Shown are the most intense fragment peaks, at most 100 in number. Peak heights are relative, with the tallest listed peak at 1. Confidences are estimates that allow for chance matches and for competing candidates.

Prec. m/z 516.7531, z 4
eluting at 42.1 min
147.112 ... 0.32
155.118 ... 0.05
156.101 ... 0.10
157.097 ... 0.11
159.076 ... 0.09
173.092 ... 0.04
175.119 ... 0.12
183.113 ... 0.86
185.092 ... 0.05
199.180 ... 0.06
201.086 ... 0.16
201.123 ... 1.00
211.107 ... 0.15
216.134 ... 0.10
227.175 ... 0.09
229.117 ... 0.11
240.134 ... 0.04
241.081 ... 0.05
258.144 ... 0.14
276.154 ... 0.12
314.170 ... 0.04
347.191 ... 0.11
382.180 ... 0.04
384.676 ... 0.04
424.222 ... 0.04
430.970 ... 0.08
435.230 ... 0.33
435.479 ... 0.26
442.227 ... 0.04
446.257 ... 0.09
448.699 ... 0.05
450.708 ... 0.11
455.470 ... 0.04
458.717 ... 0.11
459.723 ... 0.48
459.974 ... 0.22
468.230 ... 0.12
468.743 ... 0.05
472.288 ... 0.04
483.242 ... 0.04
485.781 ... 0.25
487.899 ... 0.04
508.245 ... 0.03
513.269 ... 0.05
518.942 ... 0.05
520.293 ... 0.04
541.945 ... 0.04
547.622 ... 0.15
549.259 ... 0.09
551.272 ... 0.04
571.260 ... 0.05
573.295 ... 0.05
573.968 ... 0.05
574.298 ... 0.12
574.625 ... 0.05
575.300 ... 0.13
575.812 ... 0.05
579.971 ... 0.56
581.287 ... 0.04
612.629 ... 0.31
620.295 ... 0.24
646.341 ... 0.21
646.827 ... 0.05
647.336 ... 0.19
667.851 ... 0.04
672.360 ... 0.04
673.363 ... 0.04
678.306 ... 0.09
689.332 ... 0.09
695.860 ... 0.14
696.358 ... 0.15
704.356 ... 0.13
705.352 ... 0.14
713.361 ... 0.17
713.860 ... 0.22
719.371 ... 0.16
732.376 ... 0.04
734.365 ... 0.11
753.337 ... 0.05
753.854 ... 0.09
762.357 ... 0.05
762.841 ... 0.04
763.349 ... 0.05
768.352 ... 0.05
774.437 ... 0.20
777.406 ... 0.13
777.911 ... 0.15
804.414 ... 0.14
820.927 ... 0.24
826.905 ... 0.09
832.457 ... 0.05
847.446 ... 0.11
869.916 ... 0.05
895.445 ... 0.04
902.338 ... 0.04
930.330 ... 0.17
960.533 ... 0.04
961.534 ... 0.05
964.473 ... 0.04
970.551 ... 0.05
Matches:
1) EVPSKEEQS[Phospho]PVKAEVAEK	almost certain, 98%
Modified residues: phosphorylation on S9
Elemental formula: C85H143N22O35P
Share of listed intensity explained: 42%
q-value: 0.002
Source protein: Microtubule-associated protein 1B (Map1b, P15205)
Position in protein: 606-623
Protein's organism: Rattus norvegicus
Precursor neutral mass: 2062.983 Da
Explained peaks:
ion	m/z
a2	201.123
y16⁴⁺	459.723
y1	147.112
y16³⁺	612.629
y9²⁺	485.781
y15-H3PO4²⁺	820.927
y13-H3PO4²⁺ iso1	713.860
y16⁴⁺ iso1	459.974
y6	646.341
y7	774.437
y13-H3PO4²⁺	713.361
b2-H2O	211.107
y14-H3PO4²⁺ iso1	777.911
b13-H3PO4²⁺	696.358
y2-H2O	258.144
y14-H3PO4²⁺	777.406
y5	575.300
y2	276.154
b2	229.117
y3	347.191
y4	446.257
y9	970.551
y13-H2O²⁺	753.337
y13²⁺	762.357
y15²⁺	869.916
y10-H3PO4²⁺	520.293
int(PSKE)	442.227
y14³⁺	551.272

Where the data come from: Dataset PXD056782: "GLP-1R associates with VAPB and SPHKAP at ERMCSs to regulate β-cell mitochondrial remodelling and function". The sample originates from Rattus norvegicus. Recorded for this sample: material: beta cell line (insulinoma cells); extract: anti-FLAG co-immunoprecipitate, on-bead tryptic digest. The digest was prepared with trypsin. The peptide ions were fragmented by HCD; the mass spectrometer was Q Exactive.